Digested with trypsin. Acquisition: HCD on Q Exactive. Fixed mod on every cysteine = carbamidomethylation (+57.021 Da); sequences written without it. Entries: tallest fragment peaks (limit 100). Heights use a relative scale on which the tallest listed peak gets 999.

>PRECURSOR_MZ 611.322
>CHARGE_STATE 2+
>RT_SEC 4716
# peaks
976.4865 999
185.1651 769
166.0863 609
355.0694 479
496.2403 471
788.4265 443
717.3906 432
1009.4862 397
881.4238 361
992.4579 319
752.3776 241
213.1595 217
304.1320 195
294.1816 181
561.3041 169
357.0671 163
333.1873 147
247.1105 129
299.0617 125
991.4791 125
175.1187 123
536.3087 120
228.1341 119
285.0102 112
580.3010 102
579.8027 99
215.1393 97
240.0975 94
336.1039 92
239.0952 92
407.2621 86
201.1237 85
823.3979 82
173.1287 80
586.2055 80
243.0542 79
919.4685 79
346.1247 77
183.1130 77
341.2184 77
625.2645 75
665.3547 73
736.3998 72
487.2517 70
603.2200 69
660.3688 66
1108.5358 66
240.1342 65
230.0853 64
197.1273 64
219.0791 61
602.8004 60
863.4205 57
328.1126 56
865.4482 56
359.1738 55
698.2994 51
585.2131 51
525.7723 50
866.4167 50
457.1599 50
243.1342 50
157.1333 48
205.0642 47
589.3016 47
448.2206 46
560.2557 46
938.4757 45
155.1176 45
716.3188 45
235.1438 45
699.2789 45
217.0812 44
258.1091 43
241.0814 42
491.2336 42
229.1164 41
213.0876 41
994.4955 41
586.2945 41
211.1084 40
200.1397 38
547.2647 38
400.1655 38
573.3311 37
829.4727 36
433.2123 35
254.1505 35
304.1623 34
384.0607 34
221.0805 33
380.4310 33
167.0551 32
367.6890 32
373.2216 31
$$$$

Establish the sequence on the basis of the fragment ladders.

Taking the precursor at m/z 611.322 with its charge of 2+, we get a neutral mass of 1220.629 Da.

In the y series, reading runs from the C-terminus and begins at water plus a proton (19.018):
y2 294.1816: +275.1638 = perhaps F + K (order unknown)
y3 407.2621: +113.0805 = L/I
y4 536.3087: +129.0466 = E
y5 665.3547: +129.0460 = E
y6 752.3776: +87.0229 = S
y7 881.4238: +129.0462 = E
y8 1009.4862: +128.0624 = Q
y9 1108.5358: +99.0496 = V
Remainder from the last y ion to MH+: 113.10 = L/I

Beginning at a proton (1.007), read the b ions from the N-terminus:
b2 213.1595: +212.1522 = perhaps L/I + V (order unknown)
b3 341.2184: +128.0589 = Q

Putting the steps together: LVQESEEL[275.1638 Da]. This is not a full sequence. Any L could be I.

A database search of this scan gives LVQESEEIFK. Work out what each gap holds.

275.1638: FK, 275.163 by calculation
Its calculated mass is 1220.629 Da, and the precursor gives 1220.629.

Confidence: high
Explained peaks:
294.1816,y2
407.2621,y3
536.3087,y4
665.3547,y5
752.3776,y6
881.4238,y7
1009.4862,y8
1108.5358,y9
213.1595,b2
341.2184,b3
367.6890,y6-H2O²⁺
863.4205,y7-H2O
991.4791,y8-H2O
992.4579,y8-NH3
496.2403,y8-H2O²⁺
185.1651,a2
602.8004,precursor-NH3²⁺
328.1126,internal ESE-H2O
346.1247,internal ESE
Probably co-isolated: VM[Oxidation]GMAGVLDSAR, 2+, precursor 611.80. Ions: y1 175.1187, b2 247.1105, b3 304.1320, y3 333.1873, y6 660.3688, y7 717.3906, y8 788.4265, y9 919.4685, y10 976.4865